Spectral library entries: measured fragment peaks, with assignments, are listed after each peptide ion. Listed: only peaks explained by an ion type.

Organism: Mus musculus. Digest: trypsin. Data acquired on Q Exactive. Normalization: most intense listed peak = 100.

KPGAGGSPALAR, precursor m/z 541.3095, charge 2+
#1 101.108|14 a1
#2 127.087|6 internal PG-CO
#3 155.081|12 internal PG
#4 157.098|2 internal SP-CO
#5 158.093|2 y1-NH3
#6 175.119|17 y1
#7 185.092|2 internal SP
#8 209.128|3 b2-NH3
#9 226.155|21 b2
#10 427.192|3 internal PGAGGS
#11 468.259|9 b6
#12 477.261|100 y11 2+
#13 527.328|9 y5
#14 532.799|44 precursor-NH3 2+
#15 614.362|5 y6
#16 671.383|8 y7
#17 728.404|26 y8
#18 799.442|19 y9
#19 856.463|57 y10
#20 953.516|83 y11
Certainty: 0.99

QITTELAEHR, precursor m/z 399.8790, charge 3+
#1 101.071|13 a1
#2 102.055|42 imm. E
#3 110.072|16 imm. H
#4 175.120|45 y1
#5 214.155|35 a2
#6 224.140|13 b2-H2O
#7 256.632|16 y4 2+
#8 312.178|58 y2
#9 368.691|23 y6-H2O 2+
#10 428.218|26 y7 2+
#11 441.220|45 y3
#12 478.744|23 y8 2+
#13 512.258|100 y4
#14 555.277|32 b5-H2O
#15 625.341|52 y5
#16 754.383|39 y6
Certainty: 0.99

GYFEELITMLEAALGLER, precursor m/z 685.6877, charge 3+
#1 175.119|17 y1
#2 193.097|51 a2
#3 205.101|6 internal TM-CO
#4 215.139|8 internal IT
#5 221.092|19 b2
#6 233.095|8 internal TM
#7 243.134|15 internal EL
#8 249.123|4 internal FE-CO
#9 259.092|6 internal EE
#10 277.118|16 internal FE
#11 287.135|4 y2-NH3
#12 304.162|7 y2
#13 314.171|4 internal LEA
#14 346.179|5 internal ITM
#15 368.160|10 b3
#16 372.176|6 internal EEL
#17 374.175|4 internal MLE
#18 406.161|13 internal FEE
#19 417.247|10 y3
#20 474.267|100 y4
#21 497.204|6 b4
#22 519.245|7 internal FEEL
#23 587.352|51 y5
#24 626.245|8 b5
#25 658.389|51 y6
#26 711.332|4 a6
#27 729.425|64 y7
#28 739.329|16 b6
#29 852.415|9 b7
#30 858.468|65 y8
#31 935.445|7 b8-H2O
#32 971.556|28 y9
#33 1066.490|7 b9-H2O
#34 1084.500|5 b9
#35 1102.590|12 y10
#36 1203.640|22 y11
Certainty: 0.99

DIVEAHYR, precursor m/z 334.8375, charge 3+
#1 102.055|4 imm. E
#2 110.072|9 imm. H
#3 136.076|2 imm. Y
#4 175.119|8 y1
#5 201.123|100 a2
#6 209.104|4 internal AH
#7 229.118|17 b2
#8 238.124|11 y3 2+
#9 273.643|11 y4 2+
#10 300.156|2 internal VEA
#11 329.159|20 precursor-NH3 3+
#12 338.179|8 y2
#13 387.699|13 y6 2+
#14 475.241|10 y3
#15 546.279|27 y4
#16 658.300|2 y5-NH3
#17 675.320|22 y5
Certainty: 0.99